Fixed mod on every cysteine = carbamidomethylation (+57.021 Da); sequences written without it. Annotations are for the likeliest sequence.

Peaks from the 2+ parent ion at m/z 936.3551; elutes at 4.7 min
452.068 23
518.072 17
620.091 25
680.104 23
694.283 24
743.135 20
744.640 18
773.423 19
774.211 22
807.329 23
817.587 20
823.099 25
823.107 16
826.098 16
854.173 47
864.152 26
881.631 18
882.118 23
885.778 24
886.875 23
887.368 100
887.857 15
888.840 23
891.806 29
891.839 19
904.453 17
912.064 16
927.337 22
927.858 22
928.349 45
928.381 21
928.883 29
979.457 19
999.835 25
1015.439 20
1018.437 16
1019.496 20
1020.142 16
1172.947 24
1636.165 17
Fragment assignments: y7 at 773.423 | precursor-H3PO4++ at 887.368 | precursor-H2O++ at 927.337 | precursor-NH3++ at 927.858
Hits:
1. DDNEDNS[+79.9663]NDGTQPSKR - 45%
2. DDNEDNSNDGTQPS[+79.9663]KR - 10%
3. none of these - 45%
Localization is not certain.

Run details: Organism: Homo sapiens. Digestion of the proteins employed trypsin.